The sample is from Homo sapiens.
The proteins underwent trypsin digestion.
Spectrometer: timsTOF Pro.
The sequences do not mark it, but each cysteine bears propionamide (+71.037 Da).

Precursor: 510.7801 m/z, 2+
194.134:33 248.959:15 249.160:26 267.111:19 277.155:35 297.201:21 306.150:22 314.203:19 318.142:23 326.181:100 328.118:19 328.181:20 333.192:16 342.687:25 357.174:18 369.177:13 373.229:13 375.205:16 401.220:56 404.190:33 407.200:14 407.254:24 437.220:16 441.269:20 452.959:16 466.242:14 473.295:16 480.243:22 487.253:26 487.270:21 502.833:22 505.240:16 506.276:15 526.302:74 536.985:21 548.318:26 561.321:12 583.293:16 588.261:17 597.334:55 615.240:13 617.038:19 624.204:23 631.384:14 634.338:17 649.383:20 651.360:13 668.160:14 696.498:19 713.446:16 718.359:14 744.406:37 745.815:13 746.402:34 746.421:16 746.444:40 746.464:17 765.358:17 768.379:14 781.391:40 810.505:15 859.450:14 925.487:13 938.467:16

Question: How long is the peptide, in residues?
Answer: Residue count: 9.

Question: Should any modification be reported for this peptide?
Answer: None.

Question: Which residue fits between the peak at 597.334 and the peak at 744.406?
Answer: The spacing of 147.072 matches phenylalanine (F), whose residue mass is 147.068.

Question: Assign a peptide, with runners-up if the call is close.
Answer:
1. YIFASILGH: 98%

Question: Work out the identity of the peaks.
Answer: 326.18: y3, 526.30: y5, 597.33: y6, 744.41: y7, 277.16: b2, 249.16: a2